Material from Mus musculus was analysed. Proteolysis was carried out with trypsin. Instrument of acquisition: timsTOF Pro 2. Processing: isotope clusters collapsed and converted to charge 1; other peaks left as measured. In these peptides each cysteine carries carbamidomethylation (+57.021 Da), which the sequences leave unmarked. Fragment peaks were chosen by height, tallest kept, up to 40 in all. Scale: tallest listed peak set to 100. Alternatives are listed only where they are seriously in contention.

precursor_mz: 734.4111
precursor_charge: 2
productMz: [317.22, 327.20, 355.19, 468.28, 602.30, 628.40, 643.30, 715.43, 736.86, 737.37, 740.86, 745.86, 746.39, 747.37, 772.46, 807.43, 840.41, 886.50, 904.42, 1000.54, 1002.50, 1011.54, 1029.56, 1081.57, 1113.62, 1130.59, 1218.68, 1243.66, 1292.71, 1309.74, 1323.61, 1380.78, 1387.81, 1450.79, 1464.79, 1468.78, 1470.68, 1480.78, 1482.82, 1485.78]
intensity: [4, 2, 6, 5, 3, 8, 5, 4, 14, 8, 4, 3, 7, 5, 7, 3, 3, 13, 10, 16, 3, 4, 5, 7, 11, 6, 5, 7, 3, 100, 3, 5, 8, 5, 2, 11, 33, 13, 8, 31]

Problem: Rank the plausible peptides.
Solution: SAPVINNGSPTILGK
Confidence in the match: very high, 99%
Competing matches: nothing close

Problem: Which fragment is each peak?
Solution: y3 +LGK 317.22, y6 +PTI 628.40, y7 +S 715.43, y8 +G 772.46, y9 +N 886.50, y10 +N 1000.54, y11 +I 1113.62, y13 +PV 1309.74, y14 +A 1380.78, b4 355.19, b5 +I 468.28, b9 840.41, y13-NH3 1292.71, a4 327.20

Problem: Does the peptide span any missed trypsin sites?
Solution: Zero missed sites.

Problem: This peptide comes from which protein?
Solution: Metastasis-associated protein MTA1 (Mta1, Q8K4B0), residues 568 to 582.

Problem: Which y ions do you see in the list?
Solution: y3, y6, y7, y8, y9, y10, y11, y13 and y14.

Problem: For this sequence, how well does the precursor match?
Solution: A theoretical m/z of 734.4119 puts the error at -1.1 ppm.